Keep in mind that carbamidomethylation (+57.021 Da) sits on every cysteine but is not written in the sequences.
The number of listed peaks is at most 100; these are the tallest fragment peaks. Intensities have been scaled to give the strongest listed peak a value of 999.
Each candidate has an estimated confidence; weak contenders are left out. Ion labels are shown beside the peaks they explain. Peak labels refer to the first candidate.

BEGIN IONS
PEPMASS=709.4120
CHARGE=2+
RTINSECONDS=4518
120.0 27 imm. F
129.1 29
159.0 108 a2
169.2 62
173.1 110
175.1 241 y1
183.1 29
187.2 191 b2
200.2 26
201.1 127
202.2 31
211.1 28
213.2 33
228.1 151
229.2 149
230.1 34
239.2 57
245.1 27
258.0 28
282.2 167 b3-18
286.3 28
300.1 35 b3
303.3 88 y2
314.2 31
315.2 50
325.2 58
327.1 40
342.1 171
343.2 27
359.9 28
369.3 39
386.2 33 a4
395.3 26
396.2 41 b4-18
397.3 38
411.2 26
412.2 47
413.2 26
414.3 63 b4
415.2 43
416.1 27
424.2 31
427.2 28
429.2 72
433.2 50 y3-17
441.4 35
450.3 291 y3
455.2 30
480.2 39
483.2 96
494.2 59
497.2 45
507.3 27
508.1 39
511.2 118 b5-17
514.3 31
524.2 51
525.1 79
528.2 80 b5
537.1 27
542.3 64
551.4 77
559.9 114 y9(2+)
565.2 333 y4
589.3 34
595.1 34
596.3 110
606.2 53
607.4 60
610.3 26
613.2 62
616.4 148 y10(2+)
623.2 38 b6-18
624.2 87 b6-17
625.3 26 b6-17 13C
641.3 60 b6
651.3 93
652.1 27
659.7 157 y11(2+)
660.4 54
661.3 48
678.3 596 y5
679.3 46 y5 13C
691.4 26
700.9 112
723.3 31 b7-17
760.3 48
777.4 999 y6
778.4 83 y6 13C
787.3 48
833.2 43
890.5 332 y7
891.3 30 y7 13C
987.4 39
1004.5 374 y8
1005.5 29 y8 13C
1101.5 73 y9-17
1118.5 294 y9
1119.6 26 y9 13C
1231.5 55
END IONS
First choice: VSLNNLVLDFKR (confident)
Monoisotopic mass: 1416.8089 Da
Mass error: +0.4 ppm
Neutral mass: 1416.809 Da
Order not shown by the fragments: none

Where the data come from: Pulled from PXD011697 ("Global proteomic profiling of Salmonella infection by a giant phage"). The analysed material came from Salmonella phage SPN3US. Sample conditions: material: cells; medium: M9CA medium with glucose. Proteolysis: trypsin. Spectra from Orbitrap Fusion Lumos. Fragment m/z values are accurate only to about 0.5.